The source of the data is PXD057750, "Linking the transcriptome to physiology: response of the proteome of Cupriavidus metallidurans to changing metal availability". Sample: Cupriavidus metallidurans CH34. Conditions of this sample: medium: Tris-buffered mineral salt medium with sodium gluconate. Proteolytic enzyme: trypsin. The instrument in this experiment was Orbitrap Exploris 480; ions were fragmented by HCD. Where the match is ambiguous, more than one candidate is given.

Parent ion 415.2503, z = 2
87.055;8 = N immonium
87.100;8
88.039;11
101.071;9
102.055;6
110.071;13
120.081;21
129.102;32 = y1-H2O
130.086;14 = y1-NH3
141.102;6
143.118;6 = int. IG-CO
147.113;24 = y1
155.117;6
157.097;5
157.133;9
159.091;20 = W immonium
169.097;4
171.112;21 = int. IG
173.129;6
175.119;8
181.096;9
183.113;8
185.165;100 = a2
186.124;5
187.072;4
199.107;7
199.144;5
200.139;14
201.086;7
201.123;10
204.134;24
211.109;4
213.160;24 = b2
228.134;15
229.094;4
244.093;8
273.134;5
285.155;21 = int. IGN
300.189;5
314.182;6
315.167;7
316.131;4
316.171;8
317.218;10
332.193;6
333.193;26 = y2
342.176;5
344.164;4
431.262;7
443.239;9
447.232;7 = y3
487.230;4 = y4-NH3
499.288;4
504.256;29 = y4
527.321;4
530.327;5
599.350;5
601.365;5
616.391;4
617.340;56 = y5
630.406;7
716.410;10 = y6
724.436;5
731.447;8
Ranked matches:
1) LVIGNWK	near certain, 99%
Mods: none
Matched intensity: 53%
Cleavages seen: 6 of 6
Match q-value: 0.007
Neutral mass: 828.486 Da